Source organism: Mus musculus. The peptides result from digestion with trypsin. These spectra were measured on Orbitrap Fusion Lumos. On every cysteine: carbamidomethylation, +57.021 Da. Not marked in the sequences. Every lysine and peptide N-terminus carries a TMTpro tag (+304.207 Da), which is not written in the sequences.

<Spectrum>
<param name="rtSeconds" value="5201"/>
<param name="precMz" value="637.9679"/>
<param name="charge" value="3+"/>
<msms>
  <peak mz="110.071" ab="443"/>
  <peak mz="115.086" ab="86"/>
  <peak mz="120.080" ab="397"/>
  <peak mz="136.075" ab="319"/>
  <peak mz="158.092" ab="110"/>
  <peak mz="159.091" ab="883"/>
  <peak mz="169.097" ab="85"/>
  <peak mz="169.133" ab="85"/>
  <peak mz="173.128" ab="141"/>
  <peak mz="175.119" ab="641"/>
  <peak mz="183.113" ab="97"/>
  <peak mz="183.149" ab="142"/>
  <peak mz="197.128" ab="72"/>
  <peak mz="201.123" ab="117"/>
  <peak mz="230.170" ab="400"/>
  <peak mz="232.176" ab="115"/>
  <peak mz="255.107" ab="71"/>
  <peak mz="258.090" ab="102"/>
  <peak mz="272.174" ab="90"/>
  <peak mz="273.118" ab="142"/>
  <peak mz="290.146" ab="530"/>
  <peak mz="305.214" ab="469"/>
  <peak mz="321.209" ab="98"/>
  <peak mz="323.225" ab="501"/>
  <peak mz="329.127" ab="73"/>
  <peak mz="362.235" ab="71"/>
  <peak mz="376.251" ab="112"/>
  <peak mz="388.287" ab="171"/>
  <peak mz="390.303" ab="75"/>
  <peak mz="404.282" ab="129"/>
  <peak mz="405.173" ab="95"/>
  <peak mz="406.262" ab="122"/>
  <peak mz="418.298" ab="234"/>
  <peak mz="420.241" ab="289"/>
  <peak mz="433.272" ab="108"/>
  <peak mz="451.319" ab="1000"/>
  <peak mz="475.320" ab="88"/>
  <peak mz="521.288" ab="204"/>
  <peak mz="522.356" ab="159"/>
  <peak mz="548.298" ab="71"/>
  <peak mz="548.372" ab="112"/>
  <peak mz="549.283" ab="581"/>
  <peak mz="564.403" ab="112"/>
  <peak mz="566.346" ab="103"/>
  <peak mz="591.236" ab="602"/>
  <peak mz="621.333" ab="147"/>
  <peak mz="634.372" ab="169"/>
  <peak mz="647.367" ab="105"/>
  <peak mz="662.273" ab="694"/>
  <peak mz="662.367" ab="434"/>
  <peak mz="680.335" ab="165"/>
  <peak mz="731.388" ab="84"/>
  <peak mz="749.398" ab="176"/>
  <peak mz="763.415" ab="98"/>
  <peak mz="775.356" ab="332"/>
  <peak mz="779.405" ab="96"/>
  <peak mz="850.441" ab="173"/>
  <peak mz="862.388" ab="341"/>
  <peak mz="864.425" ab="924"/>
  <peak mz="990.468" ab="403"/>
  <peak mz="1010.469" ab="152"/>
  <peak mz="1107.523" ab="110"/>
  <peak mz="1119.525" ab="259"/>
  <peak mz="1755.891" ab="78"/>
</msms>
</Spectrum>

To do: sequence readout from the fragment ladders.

Precursor neutral mass is 1910.882 Da (m/z 637.9679, charge state 3+).

Series: y; read from: C-terminus; start: water plus a proton (19.018):
y1 175.119: +156.101 = R
y2 290.146: +115.027 = D
y3 405.173: +115.027 = D
y(n) 591.236: +186.063 = a mass that would fit W, or A + D, or E + G
y(n) 662.273: +71.037 = A
y(n) 775.356: +113.083 = L/I
y(n) 862.388: +87.032 = S
Subtracting the last y ion from MH+: 1049.50 = an open gap

b series from the N-terminal end, starting value H+ (1.007):
b1 420.241: +419.234 = D with the terminal +304.21
b2 549.283: +129.042 = E
b3 662.367: +113.084 = L/I
b4 749.398: +87.031 = S
b5 864.425: +115.027 = D

From b 864.425, y 862.388 and the neutral mass: 186.08 = W

These singly charged ions give only part of the sequence: DELSDWSLA[186.063]DDR. Any L could be I.

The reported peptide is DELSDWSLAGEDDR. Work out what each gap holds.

The gap of 186.063 is GE, calculated 186.064.
Its calculated mass is 1910.882 Da, and the precursor gives 1910.882.

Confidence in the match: 99%
Peak identities:
- y1+, 175.119
- y2+, 290.146
- y3+, 405.173
- y5+, 591.236
- y6+, 662.273
- y7+, 775.356
- y8+, 862.388
- b1+, 420.241
- b2+, 549.283
- b3+, 662.367
- b4+, 749.398
- b5+, 864.425
- y1-NH3+, 158.092
- y2-NH3+, 273.118
- b4-H2O+, 731.388
- b7-H2O+, 1119.525
- a2+, 521.288
- a3+, 634.372
- int. LS-CO, 173.128
- int. LS-H2O, 183.113
- int. LS, 201.123
- imm W, 159.091
- cleaved tag, 305.214